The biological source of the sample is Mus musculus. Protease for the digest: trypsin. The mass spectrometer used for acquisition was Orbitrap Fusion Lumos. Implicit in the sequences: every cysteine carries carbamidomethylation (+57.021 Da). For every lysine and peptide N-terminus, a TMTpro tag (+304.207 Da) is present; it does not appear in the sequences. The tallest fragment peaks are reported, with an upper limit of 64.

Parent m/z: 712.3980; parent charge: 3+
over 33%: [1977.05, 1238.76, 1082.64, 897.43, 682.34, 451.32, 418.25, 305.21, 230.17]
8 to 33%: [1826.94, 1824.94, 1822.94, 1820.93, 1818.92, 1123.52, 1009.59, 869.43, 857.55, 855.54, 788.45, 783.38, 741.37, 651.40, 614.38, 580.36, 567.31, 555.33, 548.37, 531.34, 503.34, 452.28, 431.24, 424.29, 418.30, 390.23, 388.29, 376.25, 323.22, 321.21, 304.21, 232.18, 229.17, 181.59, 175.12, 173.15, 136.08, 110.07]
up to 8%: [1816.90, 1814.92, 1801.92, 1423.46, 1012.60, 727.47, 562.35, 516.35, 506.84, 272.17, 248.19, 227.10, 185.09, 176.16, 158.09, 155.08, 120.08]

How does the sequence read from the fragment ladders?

In neutral form, the 3+ precursor at m/z 712.3980 has a mass of 2134.172 Da.

The y ladder begins at 19.018 (water plus a proton) and is read from the C-terminus:
y1 451.32: +432.30 = K(+304.21)
y2 580.36: +129.04 = E
y? 1238.76: +658.40 = residues not identified by this step
Difference between MH+ and the last y ion: 896.42 = residues not identified by this step

Stepping through the b ions from the N-terminus, beginning from a proton (1.007):
b1 452.28: +451.27 = F with the terminal +304.21
b2 567.31: +115.03 = D
b3 682.34: +115.03 = D
b4 783.38: +101.04 = T
b5 897.43: +114.05 = N
b7 1123.52: +226.09 = a gap (could be E + P, in either order)
Final b -> MH+ less water: 993.65 = residues not identified by this step

Given the precursor mass, the b ion at 1123.52 and the y ion at 580.36 break bonds that are 432.31 apart: K(+304.21)

Putting the steps together: FDDTN<226.09>KEK. This is not a full sequence.

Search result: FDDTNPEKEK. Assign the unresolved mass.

- PE: calculated 226.095, observed 226.09
Its calculated mass is 2134.173 Da, and the precursor gives 2134.172.

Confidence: secure, 99%
Marked peaks: intact tag at 305.21, y1 at 451.32, b5 at 897.43, b3 at 682.34, y5 at 1238.76, b2 at 567.31, y2 at 580.36, b4 at 783.38, a1 at 424.29, b1 at 452.28, b7 at 1123.52, internal PEKE at 788.45, a5 at 869.43, F immonium at 120.08, y2-18 at 562.35, y3(2+) at 506.84